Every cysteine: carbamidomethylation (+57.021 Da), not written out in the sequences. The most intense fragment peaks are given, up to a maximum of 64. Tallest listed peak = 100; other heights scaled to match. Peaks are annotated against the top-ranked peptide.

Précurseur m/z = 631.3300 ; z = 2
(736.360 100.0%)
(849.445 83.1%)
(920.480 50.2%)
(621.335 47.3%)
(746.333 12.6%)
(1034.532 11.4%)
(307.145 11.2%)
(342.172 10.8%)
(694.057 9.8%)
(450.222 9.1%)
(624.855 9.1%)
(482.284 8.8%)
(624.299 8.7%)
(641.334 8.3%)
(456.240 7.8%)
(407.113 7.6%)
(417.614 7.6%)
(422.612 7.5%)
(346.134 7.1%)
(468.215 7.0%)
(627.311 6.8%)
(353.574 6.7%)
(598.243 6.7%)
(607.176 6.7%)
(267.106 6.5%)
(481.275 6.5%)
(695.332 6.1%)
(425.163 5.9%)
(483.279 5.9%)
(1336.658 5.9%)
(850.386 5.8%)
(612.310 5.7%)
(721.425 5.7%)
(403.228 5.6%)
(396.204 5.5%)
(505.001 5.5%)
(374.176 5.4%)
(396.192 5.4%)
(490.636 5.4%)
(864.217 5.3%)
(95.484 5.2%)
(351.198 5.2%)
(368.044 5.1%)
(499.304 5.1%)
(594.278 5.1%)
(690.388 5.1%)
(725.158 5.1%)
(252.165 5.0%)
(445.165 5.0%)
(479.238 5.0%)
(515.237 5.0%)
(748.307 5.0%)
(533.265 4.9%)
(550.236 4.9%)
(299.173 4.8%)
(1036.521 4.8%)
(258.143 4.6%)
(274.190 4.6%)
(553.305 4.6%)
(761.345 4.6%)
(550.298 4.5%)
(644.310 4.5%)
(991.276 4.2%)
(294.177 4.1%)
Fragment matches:
274.190  y2
299.173  int LNA
342.172  b4
396.192  b5-NH3
403.228  y3
533.265  y4-NH3
550.298  y4
621.335  y5
624.299  b7-NH3
641.334  b7
695.332  b8-NH3
736.360  y6
849.445  y7
920.480  y8
1034.532  y9
Possible sequences: {"GGLNAIDAFEVR": "99%"}
Chemical formula: C55H88N16O18
Error: -0.6 ppm
Explained intensity: 54%
Bond coverage: 8 of 11

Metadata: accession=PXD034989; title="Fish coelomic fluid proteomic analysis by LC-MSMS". The proteins had been digested by trypsin. Instrument of acquisition: timsTOF Pro.